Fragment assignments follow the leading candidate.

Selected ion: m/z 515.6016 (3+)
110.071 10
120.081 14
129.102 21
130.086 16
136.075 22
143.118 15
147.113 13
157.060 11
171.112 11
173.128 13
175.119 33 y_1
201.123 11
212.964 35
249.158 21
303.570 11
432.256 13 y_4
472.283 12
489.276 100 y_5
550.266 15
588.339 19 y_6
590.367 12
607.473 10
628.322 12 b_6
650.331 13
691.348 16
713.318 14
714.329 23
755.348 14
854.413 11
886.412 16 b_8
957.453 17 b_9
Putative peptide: KAEAVEEEAVGGLSR, 0.90
Calculated mass: 1543.7842 Da; Precursor mass error: -0.8 ppm; Intensity explained: 37%; Backbone bonds with an ion: 6 of 14; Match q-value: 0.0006; Protein's organism: Bos taurus; Measured neutral mass: 1543.783 Da; Order not shown by the fragments: K1-E6, G12-S14

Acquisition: organism=Bos taurus. Sample conditions: strain: German Holstein; material: kidney cortex and medulla; medium: total mixed ration, 15% crude protein. Digestion enzyme: trypsin. Tandem mass spectra were obtained on Q Exactive HF.